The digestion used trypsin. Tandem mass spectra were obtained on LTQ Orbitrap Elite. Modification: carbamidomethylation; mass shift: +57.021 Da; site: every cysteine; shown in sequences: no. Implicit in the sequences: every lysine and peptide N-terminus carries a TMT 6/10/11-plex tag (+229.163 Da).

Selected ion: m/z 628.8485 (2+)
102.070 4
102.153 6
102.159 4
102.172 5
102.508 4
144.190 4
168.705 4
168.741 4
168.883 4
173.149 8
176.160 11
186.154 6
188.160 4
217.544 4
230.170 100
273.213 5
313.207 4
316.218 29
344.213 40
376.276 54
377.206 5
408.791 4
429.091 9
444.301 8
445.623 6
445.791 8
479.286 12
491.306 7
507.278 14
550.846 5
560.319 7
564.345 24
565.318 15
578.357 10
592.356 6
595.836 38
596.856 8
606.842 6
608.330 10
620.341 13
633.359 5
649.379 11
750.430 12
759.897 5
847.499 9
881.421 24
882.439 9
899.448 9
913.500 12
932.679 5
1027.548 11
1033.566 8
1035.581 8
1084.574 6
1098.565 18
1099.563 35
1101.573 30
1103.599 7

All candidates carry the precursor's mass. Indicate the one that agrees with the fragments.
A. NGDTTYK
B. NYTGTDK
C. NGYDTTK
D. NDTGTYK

B, which is NYTGTDK.

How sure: very high
Peak labels:
- 230.170: tag ion
- 316.218: a1
- 344.213: b1
- 376.276: y1
- 479.286: a2
- 491.306: y2
- 507.278: b2
- 592.356: y3
- 608.330: b3
- 620.341: parent-NH3++
- 649.379: y4
- 750.430: y5
- 881.421: b6
- 913.500: y6